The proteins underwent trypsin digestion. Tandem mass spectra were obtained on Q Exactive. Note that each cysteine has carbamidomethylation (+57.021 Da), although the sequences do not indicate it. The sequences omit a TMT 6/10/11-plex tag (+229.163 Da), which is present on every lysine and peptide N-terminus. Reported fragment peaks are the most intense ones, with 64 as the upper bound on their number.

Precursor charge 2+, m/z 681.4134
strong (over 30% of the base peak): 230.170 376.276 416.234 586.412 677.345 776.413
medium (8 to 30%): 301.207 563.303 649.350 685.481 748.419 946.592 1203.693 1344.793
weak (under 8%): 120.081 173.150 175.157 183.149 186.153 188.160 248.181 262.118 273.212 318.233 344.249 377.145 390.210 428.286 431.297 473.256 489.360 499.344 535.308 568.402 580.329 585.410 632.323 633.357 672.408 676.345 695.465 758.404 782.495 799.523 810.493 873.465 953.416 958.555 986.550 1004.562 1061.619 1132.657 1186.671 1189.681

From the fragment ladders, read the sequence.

The neutral mass of the precursor (m/z 681.4134, 2+) is 1360.812 Da.

y series, reading in from the C-terminus, initial value water plus a proton (19.018):
y1 376.276: +357.258 = K(+229.16)
y2 489.360: +113.084 = L/I
y3 586.412: +97.052 = P
y4 685.481: +99.069 = V
y5 799.523: +114.042 = N
y6 946.592: +147.069 = F
y7 1061.619: +115.027 = D
Intact peptide (MH+) less the final y ion: 300.20 = A with the terminal +229.16

b ions in order from the N-terminus, measured from a proton (1.007):
b1 301.207: +300.200 = A with the terminal +229.16
b2 416.234: +115.027 = D
b3 563.303: +147.069 = F
b4 677.345: +114.042 = N
b5 776.413: +99.068 = V
b6 873.465: +97.052 = P
b7 986.550: +113.085 = L/I
Subtract the last b ion from the whole peptide (MH+, less water): 357.26 = K(+229.16)

Peptide: ADFNVPLK | calculated mass: 1360.812 Da. The masses do not tell L from I, so that choice is not read from the ladders.

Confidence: 99%
Assignments:
  120.081 imm(F)
  230.170 whole tag
  262.118 int(FN)
  273.212 a1
  301.207 b1
  376.276 y1
  377.145 int(DFN)
  416.234 b2
  489.360 y2
  535.308 a3
  563.303 b3
  568.402 y3-H2O
  586.412 y3
  649.350 a4
  672.408 precursor-H2O++
  677.345 b4
  685.481 y4
  748.419 a5
  758.404 b5-H2O
  776.413 b5
  782.495 y5-NH3
  799.523 y5
  873.465 b6
  946.592 y6
  958.555 a7
  986.550 b7
  1061.619 y7